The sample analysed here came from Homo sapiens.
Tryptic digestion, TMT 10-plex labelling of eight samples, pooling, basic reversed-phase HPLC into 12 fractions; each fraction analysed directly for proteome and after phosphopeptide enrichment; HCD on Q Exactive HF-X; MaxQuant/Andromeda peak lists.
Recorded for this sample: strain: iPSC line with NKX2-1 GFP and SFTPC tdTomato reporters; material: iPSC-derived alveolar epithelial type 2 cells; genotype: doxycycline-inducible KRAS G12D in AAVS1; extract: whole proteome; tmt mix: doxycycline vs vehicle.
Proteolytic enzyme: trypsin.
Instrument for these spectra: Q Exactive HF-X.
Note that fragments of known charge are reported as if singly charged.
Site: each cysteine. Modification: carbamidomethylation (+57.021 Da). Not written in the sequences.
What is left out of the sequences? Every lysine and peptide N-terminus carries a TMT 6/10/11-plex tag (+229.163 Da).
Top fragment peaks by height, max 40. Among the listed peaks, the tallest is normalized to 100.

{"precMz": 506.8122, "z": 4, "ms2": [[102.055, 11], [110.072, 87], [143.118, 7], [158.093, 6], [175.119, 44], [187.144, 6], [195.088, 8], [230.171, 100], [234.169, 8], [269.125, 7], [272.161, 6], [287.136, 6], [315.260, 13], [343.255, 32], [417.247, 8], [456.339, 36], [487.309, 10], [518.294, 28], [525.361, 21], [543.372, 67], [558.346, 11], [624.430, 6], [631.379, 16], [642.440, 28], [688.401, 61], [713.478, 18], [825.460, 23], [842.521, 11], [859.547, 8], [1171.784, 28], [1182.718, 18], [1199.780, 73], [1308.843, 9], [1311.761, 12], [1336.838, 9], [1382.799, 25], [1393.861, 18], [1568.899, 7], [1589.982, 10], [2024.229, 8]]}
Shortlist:
- LLSVAEKHGLTLER	0.99
Modified residues: only the fixed ones | Mass error: +0.1 ppm | Intensity explained: 96% | Cleavages seen: 12 of 13 | Protein: Enhancer of mRNA-decapping protein 3 (EDC3, Q96F86) | Location: 290-303 | Measured neutral mass: 2023.220 Da | Order taken from the database: L12-E13
Ion assignments: 175.119 y1 | 417.247 y3 | 518.294 y4 | 631.379 y5 | 688.401 y6 | 825.460 y7 | 1182.718 y8 | 1311.761 y9 | 1382.799 y10 | 1568.899 y12 | 343.255 b1 | 456.339 b2 | 543.372 b3 | 642.440 b4 | 713.478 b5 | 842.521 b6 | 1199.780 b7 | 1336.838 b8 | 1393.861 b9 | 158.093 y1-NH3 | 287.136 y2-NH3 | 525.361 b3-H2O | 624.430 b4-H2O | 1589.982 b11-H2O | 315.260 a1 | 1171.784 a7 | 1308.843 a8 | 2024.229 p | 195.088 internal HG | 272.161 internal GLT | 487.309 internal EK | 558.346 internal AEK | 102.055 imm E | 110.072 imm H | 230.171 tag ion